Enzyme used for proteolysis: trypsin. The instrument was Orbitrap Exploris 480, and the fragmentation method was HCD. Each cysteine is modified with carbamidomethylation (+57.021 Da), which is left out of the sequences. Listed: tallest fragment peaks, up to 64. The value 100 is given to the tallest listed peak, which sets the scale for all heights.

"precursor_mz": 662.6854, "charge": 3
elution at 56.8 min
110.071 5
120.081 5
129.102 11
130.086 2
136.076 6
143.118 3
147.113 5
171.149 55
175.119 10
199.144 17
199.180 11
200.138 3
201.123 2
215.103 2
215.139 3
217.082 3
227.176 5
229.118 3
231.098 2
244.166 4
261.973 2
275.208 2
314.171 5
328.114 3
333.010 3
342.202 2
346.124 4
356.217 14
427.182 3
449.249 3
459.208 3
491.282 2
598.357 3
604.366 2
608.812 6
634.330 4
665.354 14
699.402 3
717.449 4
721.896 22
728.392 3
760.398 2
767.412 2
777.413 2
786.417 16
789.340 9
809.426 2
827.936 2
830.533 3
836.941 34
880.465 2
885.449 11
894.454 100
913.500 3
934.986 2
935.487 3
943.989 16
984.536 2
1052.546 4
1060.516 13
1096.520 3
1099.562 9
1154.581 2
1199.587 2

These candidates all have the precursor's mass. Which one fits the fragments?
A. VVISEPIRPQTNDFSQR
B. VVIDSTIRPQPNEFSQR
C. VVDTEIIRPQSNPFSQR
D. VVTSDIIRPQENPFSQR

(C)

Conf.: 99%
Labelled peaks: y1 at 175.119, y5 at 634.330, y9 at 1060.516, y10++ at 608.812, y11++ at 665.354, y12++ at 721.896, y13++ at 786.417, y14++ at 836.941, y15++ at 894.454, y16++ at 943.989, b2 at 199.144, b3 at 314.171, y10-NH3 at 1199.587, y13-H2O++ at 777.413, y14-H2O++ at 827.936, y15-H2O++ at 885.449, y16-H2O++ at 934.986, a2 at 171.149, internal II-CO at 199.180, internal VD at 215.103, internal DT at 217.082, internal II at 227.176, internal TE at 231.098, internal DTE-H2O at 328.114, internal DTE at 346.124, internal EII at 356.217, internal DTEI at 459.208, imm. F at 120.081, y16-H2O++ isotope at 935.487